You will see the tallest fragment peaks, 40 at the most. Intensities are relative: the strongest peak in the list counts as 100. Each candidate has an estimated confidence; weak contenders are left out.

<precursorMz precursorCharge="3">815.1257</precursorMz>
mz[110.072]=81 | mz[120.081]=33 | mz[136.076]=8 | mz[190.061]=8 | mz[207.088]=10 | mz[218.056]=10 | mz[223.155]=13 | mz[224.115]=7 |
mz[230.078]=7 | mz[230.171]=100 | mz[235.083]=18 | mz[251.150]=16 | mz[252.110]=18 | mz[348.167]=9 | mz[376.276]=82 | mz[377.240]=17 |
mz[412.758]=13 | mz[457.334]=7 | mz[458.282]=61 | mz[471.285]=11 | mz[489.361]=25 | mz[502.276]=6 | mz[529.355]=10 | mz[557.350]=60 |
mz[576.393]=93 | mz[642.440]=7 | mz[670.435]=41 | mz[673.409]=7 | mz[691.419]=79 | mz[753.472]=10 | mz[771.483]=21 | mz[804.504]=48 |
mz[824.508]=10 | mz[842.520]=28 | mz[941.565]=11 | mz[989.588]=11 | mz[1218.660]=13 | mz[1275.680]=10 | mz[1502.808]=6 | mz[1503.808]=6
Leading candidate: [TMT6plex]-K[Succinyl]VITAFNDGLNHLDSLK[TMT6plex] (90%)
Formula: C104[13C]8H181N25[15N]2O33; Calculated monoisotopic mass: 2442.3524 Da; Precursor error: +1.2 ppm; Cleavages seen: 14 of 16; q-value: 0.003; Precursor neutral mass: 2442.355 Da; Residues whose order the peaks leave open: N7-D8, L10-N11
Assignments:
mz,ion
110.072,immonium H
120.081,immonium F
223.155,int. HL-CO
224.115,int. NH-CO
230.078,int. ND
230.171,cleaved tag
251.150,int. HL
252.110,int. NH
376.276,y1
377.240,b4-H2O^2
412.758,b5-H2O^2
458.282,b1
471.285,y6^2
489.361,y2
529.355,a2
557.350,b2
576.393,y3
642.440,a3
670.435,b3
673.409,y4-H2O
691.419,y4
753.472,b4-H2O
771.483,b4
804.504,y5
824.508,b5-H2O
842.520,b5
941.565,y6
989.588,b6
1218.660,b8
1275.680,b9
1502.808,b11
1503.808,b11 isotope

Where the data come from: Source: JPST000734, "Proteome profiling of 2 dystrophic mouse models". The sample was prepared from Mus musculus. Experimental condition: strain: C57BL/6 background; material: tibialis anterior muscle; health: mixed: healthy and Duchenne muscular dystrophy models; time: 16 weeks of age; multiplexed genotypes: wild type, mdx, mdx52 (3 mice each); fraction: IEF fraction 47. Digestion of the proteins employed trypsin. Setup: Q Exactive, HCD.